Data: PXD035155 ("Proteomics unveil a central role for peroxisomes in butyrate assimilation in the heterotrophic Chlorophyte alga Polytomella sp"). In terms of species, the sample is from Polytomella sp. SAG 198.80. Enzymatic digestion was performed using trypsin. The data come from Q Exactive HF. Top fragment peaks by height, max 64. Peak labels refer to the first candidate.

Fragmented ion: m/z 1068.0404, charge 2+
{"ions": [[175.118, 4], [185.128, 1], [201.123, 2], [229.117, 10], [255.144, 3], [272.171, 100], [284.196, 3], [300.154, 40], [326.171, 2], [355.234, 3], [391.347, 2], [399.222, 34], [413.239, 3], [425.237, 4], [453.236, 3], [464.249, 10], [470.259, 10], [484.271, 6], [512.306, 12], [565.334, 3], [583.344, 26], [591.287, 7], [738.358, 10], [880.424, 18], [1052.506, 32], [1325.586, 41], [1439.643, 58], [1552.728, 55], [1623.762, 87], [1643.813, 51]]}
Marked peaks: 175.118: y1, 272.171: y2, 591.287: y5, 738.358: y6, 880.424: y8, 1052.506: y10, 1325.586: y13, 1439.643: y14, 1552.728: y15, 1623.762: y16, 229.117: b2, 300.154: b3, 399.222: b4, 512.306: b5, 583.344: b6, 255.144: y2-NH3, 565.334: b6-H2O, 201.123: a2, 185.128: int. LA, 284.196: int. LAV, 355.234: int. AVIA
Suggested sequence: DLAVIAINSADTAAAFGFDPR
Confidence: near certain
Modifications: none | Elemental formula: C95H147N25O31 | Matched intensity: 86% | Bonds covered: 13 of 20 | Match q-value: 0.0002 | Protein match: Phosphate acetyltransferase (PPAR00522_LOCUS16379, A0A7S0VCB8) | Residues: 429-449 | Measured neutral mass: 2134.066 Da | Stretches of unproven order: D1-L2, S9-D11, T12-A13, G17-D19